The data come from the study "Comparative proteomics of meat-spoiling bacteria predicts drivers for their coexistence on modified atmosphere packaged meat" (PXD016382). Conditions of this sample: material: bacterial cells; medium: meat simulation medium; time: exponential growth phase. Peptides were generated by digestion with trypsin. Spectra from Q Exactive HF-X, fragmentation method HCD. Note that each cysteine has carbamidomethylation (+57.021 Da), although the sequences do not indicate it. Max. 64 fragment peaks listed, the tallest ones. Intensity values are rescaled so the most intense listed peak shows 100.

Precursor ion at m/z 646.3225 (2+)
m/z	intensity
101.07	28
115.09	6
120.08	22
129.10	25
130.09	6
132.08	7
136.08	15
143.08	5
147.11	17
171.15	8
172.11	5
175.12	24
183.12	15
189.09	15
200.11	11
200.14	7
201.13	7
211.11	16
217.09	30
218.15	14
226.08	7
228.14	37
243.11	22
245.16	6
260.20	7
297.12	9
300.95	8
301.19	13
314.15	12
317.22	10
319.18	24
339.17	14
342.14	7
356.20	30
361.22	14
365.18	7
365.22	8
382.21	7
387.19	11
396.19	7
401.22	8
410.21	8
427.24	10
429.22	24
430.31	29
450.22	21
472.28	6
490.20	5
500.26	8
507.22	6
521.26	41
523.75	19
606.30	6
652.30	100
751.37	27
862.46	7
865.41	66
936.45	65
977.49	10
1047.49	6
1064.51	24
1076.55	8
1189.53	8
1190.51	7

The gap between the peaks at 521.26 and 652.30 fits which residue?
It works out to 131.04, which fits methionine (M) (residue mass 131.04).

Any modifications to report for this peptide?
No, nothing to report.

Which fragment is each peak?
101.07 is immonium Q; 172.11 is internal-QA-CO; 175.12 is y1; 200.11 is internal-QA; 200.14 is a2; 211.11 is b2-NH3; 228.14 is b2; 243.11 is internal-NQ; 314.15 is internal-NQA; 319.18 is y3; 339.17 is b3-NH3; 356.20 is b3; 410.21 is b4-NH3; 427.24 is b4; 450.22 is y4; 521.26 is y5; 523.75 is y10-H2O 2+; 652.30 is y6; 751.37 is y7; 865.41 is y8; 936.45 is y9; 1047.49 is y10-NH3; 1064.51 is y10

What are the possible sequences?
LNQANVMAMSGR [90%]

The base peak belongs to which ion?
m/z: 652.30 | Ion: y6 | Description: the last 6 residues (MAMSGR), charge 1+